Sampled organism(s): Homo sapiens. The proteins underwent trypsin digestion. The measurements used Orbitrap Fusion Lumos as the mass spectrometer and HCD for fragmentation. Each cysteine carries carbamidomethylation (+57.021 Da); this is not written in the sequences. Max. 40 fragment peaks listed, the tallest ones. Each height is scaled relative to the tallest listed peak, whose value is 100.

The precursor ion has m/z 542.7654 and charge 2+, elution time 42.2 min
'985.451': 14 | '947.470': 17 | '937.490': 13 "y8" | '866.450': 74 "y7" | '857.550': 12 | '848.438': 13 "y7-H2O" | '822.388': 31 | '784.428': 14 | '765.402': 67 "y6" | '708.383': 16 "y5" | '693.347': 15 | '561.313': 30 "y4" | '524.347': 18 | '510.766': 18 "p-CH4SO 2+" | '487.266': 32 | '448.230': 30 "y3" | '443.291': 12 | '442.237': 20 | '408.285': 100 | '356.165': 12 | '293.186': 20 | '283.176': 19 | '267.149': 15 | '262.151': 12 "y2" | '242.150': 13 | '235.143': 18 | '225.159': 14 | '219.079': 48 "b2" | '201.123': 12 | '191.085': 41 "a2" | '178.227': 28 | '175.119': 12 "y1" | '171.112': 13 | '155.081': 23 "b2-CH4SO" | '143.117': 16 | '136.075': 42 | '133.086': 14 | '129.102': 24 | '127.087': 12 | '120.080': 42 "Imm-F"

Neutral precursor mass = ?
Multiplying (m/z − 1.00728) by 2 gives a neutral mass of 1083.516 Da.

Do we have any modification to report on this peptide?
Yes. On the peptide: oxidation on M1.

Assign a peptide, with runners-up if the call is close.
M(ox)ATGFIWSR, probability 0.99

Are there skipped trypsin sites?
The peptide contains none.

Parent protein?
Mitochondrial pyruvate carrier 2 (MPC2, O95563), residues 76 to 84.